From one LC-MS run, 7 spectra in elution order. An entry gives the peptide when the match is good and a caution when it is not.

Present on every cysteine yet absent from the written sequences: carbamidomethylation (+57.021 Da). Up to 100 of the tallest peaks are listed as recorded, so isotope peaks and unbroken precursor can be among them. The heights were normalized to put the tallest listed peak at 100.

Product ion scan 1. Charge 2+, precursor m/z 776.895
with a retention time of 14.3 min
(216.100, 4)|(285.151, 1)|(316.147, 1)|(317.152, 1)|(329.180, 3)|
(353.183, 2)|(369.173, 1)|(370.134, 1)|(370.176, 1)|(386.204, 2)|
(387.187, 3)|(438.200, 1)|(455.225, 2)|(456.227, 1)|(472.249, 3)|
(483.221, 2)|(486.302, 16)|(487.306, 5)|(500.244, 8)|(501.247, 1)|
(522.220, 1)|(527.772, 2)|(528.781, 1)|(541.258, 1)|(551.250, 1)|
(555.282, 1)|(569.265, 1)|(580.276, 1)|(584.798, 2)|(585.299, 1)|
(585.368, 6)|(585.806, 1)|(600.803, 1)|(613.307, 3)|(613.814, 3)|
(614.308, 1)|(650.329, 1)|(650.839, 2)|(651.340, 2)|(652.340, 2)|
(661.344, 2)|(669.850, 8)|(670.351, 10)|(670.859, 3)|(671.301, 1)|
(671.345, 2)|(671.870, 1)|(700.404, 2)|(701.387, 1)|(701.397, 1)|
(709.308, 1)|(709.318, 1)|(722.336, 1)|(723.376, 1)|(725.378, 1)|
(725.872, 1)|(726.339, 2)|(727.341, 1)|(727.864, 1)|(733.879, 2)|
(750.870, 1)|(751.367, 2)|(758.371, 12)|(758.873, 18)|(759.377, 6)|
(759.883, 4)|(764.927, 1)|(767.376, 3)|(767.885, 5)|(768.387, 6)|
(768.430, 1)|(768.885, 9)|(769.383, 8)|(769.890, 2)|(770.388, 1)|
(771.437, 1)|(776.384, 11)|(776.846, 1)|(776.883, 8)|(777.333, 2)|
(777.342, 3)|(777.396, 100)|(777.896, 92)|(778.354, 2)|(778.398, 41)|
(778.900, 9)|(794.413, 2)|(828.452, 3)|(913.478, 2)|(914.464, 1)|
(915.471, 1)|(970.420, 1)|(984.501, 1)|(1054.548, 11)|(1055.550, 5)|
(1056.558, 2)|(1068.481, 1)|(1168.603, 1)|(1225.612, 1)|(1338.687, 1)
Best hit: unknown

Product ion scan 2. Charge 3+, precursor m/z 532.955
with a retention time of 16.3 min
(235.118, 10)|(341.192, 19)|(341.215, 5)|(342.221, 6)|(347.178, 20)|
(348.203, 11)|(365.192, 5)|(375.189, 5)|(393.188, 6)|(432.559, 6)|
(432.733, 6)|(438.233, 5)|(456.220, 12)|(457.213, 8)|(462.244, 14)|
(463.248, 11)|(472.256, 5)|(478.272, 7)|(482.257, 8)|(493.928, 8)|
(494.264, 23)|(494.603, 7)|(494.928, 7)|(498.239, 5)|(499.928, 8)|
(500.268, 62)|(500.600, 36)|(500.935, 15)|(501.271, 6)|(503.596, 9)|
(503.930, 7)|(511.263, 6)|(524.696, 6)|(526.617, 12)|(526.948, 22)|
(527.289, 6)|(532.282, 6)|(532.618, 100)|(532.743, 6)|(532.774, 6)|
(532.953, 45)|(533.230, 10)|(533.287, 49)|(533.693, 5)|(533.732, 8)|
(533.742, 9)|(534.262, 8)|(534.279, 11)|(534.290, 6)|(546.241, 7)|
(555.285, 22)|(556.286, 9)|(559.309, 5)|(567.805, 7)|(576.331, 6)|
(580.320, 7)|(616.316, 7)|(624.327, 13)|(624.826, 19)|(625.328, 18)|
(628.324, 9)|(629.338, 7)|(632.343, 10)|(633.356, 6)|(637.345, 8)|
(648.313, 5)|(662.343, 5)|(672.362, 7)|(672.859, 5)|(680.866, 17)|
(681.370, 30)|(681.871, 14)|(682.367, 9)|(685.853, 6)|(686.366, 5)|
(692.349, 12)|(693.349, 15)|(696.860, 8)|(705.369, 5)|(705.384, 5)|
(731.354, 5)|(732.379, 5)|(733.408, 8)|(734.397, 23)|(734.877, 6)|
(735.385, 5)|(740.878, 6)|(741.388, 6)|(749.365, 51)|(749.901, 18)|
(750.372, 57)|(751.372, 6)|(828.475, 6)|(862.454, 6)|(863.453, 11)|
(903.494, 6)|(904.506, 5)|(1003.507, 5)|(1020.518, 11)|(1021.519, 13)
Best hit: not identified

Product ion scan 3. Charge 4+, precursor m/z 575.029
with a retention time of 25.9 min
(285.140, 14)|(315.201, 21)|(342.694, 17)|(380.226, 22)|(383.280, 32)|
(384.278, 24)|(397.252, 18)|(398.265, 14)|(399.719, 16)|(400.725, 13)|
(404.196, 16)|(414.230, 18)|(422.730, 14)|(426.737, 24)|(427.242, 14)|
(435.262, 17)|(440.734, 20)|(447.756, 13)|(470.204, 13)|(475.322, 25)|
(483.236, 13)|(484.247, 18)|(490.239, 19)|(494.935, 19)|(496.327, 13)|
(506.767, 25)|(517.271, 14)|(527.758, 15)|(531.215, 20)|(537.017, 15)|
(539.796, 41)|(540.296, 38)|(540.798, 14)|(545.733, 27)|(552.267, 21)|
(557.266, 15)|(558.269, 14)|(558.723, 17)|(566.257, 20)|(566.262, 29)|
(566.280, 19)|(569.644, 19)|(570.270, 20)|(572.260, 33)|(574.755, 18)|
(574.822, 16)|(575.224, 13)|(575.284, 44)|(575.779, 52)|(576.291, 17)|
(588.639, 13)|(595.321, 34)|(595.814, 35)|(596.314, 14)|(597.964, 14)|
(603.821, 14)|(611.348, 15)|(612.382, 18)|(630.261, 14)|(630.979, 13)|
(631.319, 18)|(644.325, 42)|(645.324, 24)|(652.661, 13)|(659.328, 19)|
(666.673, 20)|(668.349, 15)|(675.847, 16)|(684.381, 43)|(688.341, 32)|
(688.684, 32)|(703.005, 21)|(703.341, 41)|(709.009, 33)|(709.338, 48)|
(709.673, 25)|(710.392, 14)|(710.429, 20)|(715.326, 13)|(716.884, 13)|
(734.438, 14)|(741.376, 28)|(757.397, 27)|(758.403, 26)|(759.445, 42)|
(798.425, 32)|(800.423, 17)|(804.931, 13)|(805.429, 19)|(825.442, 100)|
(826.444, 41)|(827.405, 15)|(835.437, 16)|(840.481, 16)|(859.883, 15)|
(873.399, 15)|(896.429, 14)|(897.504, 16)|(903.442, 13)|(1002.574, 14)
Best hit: no reliable match

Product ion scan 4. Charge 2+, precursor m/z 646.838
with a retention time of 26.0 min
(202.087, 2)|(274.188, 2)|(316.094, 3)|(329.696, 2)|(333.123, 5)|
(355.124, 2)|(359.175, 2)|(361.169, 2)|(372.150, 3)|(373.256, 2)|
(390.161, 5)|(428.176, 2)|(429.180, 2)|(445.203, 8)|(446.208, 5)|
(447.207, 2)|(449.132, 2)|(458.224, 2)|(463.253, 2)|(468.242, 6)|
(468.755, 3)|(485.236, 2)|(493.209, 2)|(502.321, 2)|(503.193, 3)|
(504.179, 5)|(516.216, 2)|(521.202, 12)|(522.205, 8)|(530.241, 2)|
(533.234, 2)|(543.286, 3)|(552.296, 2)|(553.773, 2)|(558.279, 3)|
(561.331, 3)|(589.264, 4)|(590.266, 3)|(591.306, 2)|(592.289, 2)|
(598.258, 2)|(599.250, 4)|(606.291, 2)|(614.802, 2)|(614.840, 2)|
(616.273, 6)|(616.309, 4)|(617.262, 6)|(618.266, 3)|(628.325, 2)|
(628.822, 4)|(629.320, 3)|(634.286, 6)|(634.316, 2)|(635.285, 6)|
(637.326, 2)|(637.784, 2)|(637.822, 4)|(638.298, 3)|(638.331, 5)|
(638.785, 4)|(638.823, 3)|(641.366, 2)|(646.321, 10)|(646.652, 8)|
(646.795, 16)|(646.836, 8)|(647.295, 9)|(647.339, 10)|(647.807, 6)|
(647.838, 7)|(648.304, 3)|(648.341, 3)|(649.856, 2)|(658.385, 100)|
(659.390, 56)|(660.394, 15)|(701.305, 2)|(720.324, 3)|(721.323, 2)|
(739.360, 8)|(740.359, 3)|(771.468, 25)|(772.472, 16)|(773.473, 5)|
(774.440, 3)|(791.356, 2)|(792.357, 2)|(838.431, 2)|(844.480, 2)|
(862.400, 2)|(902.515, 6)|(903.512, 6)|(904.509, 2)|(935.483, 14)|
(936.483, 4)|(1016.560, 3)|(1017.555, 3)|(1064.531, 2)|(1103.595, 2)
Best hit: unidentified

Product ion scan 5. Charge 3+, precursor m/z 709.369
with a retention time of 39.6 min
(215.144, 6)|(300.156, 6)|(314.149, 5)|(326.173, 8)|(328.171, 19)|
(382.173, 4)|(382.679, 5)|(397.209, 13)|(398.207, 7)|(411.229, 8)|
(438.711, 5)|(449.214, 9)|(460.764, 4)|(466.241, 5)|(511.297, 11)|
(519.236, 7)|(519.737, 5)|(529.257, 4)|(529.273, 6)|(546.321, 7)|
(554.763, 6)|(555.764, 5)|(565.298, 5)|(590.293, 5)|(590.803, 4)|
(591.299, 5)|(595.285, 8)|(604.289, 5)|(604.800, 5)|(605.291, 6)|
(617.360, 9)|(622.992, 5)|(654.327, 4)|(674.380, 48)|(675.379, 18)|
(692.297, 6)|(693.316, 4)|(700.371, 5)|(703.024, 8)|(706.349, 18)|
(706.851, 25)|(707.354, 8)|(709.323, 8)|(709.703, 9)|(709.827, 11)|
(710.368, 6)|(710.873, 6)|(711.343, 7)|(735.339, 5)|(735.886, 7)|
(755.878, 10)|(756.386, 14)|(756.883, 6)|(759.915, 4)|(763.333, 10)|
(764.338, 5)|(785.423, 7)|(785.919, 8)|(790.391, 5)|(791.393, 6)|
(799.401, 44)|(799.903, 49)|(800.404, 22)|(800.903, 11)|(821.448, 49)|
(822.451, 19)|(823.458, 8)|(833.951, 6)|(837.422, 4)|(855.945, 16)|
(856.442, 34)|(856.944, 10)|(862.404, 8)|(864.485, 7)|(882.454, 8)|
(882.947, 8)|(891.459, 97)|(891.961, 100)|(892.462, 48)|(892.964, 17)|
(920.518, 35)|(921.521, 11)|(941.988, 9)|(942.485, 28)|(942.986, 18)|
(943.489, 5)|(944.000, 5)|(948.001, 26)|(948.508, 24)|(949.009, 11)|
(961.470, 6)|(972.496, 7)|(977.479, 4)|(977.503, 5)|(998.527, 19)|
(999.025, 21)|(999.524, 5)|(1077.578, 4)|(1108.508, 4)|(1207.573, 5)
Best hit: no confident match

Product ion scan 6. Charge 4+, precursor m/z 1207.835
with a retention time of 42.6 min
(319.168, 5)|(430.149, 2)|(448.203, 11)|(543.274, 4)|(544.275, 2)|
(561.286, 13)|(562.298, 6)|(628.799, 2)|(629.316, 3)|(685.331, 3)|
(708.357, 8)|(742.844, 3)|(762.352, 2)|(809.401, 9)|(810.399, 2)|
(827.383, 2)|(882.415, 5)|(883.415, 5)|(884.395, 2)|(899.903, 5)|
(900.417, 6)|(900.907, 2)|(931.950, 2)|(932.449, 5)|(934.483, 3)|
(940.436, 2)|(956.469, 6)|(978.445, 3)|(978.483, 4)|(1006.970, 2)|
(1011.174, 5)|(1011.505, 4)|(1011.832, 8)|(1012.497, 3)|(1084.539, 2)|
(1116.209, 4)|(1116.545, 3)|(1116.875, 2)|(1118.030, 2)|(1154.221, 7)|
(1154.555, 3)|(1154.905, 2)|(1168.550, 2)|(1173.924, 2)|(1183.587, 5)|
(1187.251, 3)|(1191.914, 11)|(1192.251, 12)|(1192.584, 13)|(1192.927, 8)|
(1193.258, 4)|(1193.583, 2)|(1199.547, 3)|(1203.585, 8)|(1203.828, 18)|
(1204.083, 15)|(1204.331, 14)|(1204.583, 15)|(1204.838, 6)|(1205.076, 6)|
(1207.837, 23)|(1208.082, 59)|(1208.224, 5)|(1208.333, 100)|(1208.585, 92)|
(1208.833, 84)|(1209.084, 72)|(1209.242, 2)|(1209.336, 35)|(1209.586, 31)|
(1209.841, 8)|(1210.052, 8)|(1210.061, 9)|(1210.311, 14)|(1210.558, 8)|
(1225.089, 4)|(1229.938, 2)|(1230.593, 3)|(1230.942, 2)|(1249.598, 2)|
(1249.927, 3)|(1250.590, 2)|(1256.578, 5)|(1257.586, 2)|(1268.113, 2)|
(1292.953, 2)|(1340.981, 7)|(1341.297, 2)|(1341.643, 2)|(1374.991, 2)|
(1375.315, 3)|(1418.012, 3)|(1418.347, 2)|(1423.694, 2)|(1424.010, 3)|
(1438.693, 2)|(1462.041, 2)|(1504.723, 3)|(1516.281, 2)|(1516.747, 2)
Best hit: no peptide assigned

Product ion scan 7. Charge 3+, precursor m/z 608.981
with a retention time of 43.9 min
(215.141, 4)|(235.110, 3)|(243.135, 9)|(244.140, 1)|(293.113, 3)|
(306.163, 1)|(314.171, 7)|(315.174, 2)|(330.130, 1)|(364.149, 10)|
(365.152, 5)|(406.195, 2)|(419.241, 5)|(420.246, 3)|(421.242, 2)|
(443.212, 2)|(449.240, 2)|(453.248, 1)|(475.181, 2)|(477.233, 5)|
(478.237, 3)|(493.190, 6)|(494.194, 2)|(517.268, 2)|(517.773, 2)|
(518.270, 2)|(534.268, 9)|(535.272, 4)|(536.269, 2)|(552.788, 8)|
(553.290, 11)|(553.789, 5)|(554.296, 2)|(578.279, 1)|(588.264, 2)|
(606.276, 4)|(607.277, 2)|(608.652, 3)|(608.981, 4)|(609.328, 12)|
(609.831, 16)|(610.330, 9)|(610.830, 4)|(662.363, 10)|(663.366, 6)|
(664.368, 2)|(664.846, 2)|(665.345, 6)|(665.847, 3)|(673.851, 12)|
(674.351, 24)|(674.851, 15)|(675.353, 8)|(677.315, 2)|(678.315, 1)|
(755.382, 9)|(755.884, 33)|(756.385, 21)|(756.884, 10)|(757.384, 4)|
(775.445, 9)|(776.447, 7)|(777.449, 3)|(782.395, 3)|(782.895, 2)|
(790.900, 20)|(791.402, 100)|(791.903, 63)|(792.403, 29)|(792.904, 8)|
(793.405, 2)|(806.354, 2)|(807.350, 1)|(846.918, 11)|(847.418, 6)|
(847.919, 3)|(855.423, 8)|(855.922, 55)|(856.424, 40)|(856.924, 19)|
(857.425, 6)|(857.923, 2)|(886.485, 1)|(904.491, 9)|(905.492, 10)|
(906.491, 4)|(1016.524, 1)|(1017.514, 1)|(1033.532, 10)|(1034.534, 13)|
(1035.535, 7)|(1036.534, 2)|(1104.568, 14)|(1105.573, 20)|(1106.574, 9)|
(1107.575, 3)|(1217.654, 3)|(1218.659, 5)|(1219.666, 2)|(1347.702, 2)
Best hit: unidentified

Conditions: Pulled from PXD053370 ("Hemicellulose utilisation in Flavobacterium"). The analysed material came from Flavobacterium sp. F52. Sample details: material: whole cells; medium: minimal A medium with glucose. Protein digestion was performed with trypsin. Instrument of acquisition: Orbitrap Fusion.